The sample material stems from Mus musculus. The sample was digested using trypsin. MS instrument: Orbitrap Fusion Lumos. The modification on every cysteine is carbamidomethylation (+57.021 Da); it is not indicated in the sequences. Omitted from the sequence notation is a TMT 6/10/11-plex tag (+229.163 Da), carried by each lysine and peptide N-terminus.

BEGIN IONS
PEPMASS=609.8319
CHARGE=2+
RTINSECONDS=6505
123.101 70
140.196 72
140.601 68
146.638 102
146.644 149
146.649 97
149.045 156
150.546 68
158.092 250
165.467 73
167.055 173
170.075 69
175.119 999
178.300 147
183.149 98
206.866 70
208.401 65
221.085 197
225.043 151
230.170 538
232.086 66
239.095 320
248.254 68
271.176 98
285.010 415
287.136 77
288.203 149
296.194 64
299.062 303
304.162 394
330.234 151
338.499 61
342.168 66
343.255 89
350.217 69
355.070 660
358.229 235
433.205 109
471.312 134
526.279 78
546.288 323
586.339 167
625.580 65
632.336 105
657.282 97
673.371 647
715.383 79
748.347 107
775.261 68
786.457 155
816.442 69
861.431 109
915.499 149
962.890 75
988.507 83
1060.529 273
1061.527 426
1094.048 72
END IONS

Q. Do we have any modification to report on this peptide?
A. No, there is none to report.

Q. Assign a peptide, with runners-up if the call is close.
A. QLSDIEER (0.99)

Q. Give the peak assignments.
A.
y1	175.12
b4	673.37
intact tag	230.17
y2	304.16
y4	546.29
y1-NH3	158.09
b1	358.23
b5	786.46
a1	330.23
b6	915.50
b2	471.31
y3	433.21
y7	861.43
y6	748.35
y2-NH3	287.14